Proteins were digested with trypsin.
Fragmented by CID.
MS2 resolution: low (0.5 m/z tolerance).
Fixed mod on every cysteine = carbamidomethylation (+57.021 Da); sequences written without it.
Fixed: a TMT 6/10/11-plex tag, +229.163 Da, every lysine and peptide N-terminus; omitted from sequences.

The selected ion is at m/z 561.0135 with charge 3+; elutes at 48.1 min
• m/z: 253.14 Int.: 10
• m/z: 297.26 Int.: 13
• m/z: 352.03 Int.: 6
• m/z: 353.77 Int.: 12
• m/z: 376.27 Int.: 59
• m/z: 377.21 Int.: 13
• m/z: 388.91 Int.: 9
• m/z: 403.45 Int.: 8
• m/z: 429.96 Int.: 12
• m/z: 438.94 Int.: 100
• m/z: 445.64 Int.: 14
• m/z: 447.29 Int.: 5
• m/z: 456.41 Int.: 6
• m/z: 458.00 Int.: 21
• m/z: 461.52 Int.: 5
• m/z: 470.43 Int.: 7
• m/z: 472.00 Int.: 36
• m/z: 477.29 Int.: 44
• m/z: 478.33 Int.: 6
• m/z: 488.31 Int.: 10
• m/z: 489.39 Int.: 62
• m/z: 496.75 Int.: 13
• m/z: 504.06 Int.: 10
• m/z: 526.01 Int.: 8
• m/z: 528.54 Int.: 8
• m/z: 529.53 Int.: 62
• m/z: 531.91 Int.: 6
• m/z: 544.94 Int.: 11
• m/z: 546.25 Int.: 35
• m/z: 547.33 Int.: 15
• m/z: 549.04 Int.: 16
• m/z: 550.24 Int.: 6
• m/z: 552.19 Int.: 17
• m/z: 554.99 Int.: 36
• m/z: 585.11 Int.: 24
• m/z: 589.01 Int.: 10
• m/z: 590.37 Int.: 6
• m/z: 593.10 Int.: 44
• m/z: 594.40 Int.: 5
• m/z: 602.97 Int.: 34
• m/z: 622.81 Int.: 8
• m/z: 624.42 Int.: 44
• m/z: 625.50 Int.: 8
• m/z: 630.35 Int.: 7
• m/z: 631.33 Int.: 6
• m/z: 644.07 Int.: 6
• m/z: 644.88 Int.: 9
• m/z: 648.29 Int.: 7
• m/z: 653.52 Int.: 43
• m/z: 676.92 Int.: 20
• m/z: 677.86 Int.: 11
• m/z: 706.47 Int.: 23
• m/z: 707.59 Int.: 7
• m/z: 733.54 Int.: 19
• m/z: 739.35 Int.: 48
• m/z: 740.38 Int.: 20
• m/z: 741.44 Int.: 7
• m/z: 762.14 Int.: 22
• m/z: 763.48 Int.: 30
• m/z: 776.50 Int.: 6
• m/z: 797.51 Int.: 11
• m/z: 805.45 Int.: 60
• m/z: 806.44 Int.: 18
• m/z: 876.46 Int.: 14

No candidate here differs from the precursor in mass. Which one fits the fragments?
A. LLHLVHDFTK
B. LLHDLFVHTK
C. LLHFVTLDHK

Answer A: LLHLVHDFTK. b and y ions matched: 19 for A, 8 for B and 10 for C.

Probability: 99%
Marked peaks: 297.26 -> b(3)^2+, 353.77 -> b(4)^2+, 376.27 -> y(1), 377.21 -> y(1) M+1, 403.45 -> b(5)^2+, 438.94 -> y(5)^2+, 456.41 -> b(2), 472.00 -> b(6)^2+, 477.29 -> y(2), 478.33 -> y(2) M+1, 488.31 -> y(6)^2+, 529.53 -> b(7)^2+, 544.94 -> y(7)^2+, 554.99 -> precursor-18^3+, 602.97 -> b(8)^2+, 624.42 -> y(3), 625.50 -> y(3) M+1, 653.52 -> b(9)^2+, 706.47 -> b(4), 707.59 -> b(4) M+1, 739.35 -> y(4), 740.38 -> y(4) M+1, 805.45 -> b(5), 806.44 -> b(5) M+1, 876.46 -> y(5)